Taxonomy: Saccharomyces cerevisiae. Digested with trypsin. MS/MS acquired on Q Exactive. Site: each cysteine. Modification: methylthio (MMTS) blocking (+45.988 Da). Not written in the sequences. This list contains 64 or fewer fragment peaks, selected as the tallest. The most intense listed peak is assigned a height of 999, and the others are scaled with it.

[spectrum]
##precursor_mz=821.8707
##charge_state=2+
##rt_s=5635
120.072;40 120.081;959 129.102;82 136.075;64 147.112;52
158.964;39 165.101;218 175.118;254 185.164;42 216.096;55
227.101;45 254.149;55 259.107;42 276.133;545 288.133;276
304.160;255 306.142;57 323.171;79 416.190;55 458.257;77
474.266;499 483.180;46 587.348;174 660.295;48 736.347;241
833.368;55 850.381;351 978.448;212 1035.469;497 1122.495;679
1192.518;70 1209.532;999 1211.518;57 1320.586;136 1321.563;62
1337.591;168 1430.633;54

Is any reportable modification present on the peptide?
No, none to report.

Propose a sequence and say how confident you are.
GTFQSSGQNCIGIER
Estimated confidence: 99%

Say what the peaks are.
120.081  imm(F)
175.118  y1
216.096  QS internal
276.133  FQ internal
288.133  b3-H2O
304.160  y2
306.142  b3
416.190  b4-H2O
474.266  y4
587.348  y5
660.295  y12-H2O^2+
736.347  y6
833.368  y7-NH3
850.381  y7
978.448  y8
1035.469  y9
1122.495  y10
1209.532  y11
1321.563  b13-H2O
1337.591  y12

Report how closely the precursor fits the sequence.
Calculation gives m/z 821.8692, hence an error of +1.8 ppm.

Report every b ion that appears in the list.
b3.